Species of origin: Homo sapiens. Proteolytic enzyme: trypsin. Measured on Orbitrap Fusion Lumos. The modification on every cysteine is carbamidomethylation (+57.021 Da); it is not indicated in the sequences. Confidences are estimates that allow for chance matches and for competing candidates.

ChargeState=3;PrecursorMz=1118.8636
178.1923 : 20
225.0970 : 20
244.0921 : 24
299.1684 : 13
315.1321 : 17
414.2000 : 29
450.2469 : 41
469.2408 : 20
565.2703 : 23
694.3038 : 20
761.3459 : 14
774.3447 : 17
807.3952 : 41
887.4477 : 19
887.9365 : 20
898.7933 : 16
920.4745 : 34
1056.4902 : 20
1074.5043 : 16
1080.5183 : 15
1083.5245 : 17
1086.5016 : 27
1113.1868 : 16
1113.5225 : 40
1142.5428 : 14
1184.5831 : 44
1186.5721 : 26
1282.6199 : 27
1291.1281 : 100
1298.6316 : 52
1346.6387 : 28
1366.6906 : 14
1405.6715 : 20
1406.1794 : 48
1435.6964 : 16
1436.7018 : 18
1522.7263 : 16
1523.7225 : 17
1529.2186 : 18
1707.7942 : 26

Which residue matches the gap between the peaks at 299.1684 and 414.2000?
Spacing 115.0316 -> aspartate (D), residue mass 115.0269.

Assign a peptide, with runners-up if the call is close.
VAQDMTQPLSHYYINASHNTYLIEDQFR
Conf.: 0.99

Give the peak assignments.
y3: 450.2469
y4: 565.2703
y5: 694.3038
y6: 807.3952
y7: 920.4745
y9: 1184.5831
y10: 1298.6316
y11: 1435.6964
y12: 1522.7263
y14: 1707.7942
y18++: 1142.5428
y21++: 1291.1281
y23++: 1405.6715
b3: 299.1684
b4: 414.2000
b7: 774.3447
y21-NH3++: 1282.6199
y22-NH3++: 1346.6387
precursor-NH3+++: 1113.1868
internal SH: 225.0970
internal QD: 244.0921
precursor-NH3+++ 13C: 1113.5225
y23++ 13C: 1406.1794
y11 13C: 1436.7018
y12 13C: 1523.7225